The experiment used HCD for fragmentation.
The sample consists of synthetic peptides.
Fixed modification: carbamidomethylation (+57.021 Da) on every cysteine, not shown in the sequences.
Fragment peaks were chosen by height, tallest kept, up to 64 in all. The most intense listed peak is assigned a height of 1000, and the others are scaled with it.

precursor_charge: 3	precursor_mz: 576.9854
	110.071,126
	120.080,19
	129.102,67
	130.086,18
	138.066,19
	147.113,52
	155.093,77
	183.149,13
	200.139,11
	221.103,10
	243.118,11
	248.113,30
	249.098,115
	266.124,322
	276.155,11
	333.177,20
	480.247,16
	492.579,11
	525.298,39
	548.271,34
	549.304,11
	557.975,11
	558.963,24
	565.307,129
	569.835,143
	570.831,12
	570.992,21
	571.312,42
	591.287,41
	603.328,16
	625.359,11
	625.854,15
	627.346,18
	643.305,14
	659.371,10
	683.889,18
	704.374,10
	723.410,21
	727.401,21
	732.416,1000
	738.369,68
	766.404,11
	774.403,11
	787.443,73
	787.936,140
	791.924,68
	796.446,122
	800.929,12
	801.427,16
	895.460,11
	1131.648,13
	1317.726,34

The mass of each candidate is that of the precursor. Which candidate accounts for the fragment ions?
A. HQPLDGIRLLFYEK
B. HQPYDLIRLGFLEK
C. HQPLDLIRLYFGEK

Option C.

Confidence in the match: secure
Interpreted peaks: y1+ = 147.113; y2+ = 276.155; y3+ = 333.177; y4+ = 480.247; y5+ = 643.305; y9++ = 569.835; y10++ = 627.346; y11++ = 683.889; y12++ = 732.416; y13++ = 796.446; b2+ = 266.124; b5+ = 591.287; b6+ = 704.374; b10++ = 625.359; b12++ = 727.401; b13++ = 791.924; y1-H2O+ = 129.102; y1-NH3+ = 130.086; y7-NH3+ = 895.460; y12-H2O++ = 723.410; y13-H2O++ = 787.443; y13-NH3++ = 787.936; b2-H2O+ = 248.113; b2-NH3+ = 249.098; precursor-NH3+++ = 571.312; imm. H = 110.071; imm. F = 120.080